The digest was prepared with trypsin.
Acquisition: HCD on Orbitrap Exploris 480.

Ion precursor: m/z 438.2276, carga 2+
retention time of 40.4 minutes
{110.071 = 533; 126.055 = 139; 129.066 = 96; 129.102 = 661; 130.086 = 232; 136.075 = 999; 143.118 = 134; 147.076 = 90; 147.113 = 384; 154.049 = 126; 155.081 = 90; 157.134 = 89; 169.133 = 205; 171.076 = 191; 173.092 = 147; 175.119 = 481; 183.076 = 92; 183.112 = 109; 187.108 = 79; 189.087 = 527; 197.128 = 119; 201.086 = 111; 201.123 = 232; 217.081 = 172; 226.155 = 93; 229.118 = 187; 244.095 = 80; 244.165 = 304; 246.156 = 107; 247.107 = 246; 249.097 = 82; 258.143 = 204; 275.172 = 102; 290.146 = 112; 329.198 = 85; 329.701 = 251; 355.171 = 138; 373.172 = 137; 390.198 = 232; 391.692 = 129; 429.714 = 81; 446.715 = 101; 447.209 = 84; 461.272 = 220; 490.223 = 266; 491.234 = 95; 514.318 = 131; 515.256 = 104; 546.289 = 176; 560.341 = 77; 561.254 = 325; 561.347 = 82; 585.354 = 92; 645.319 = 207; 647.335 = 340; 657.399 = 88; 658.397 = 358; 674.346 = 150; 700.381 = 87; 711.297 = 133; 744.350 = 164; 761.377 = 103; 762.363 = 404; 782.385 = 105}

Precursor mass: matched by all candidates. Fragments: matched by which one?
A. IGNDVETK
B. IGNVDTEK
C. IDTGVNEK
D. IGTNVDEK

Option: C; peptide: IDTGVNEK. How many b and y ions match? 2 for A, 2 for B, 6 for C and 2 for D.

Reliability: confident, 99%
What each peak is:
| m/z | ion |
|---|---|
| 129.102 | y1-H2O+ |
| 130.086 | y1-NH3+ |
| 147.113 | y1+ |
| 201.123 | a2+ |
| 229.118 | b2+ |
| 258.143 | y2-H2O+ |
| 373.172 | y3-NH3+ |
| 390.198 | y3+ |
| 429.714 | precursor-NH3++ |
| 546.289 | y5+ |
| 647.335 | y6+ |
| 744.350 | y7-H2O+ |
| 762.363 | y7+ |